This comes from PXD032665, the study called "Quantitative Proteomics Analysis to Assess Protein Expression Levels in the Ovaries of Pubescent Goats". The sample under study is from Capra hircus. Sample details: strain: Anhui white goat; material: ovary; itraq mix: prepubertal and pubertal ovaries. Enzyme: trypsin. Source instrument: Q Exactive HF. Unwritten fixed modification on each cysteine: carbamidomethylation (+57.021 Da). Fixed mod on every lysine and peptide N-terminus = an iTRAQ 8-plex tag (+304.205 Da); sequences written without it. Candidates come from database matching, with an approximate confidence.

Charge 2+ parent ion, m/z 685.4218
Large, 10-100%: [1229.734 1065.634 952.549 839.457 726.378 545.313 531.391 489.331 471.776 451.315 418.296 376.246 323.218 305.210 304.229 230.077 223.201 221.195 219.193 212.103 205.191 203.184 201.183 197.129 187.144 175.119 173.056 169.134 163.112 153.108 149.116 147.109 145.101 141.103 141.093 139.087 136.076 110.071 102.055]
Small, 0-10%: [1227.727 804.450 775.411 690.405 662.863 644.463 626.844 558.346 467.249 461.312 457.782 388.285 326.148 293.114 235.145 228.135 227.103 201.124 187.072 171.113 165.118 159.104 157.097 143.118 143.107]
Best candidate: ILLYSSTLR
Probability: 0.95
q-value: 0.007 | Organism: Capra hircus | Neutral mass: 1368.829 Da | Order not shown by the fragments: Y4-L8
Peak labels: imm Y = 136.076 | intact tag = 305.210 | y8 = 952.549 | b1 = 418.296 | y1 = 175.119 | y7 = 839.457 | y6 = 726.378 | b3 = 644.463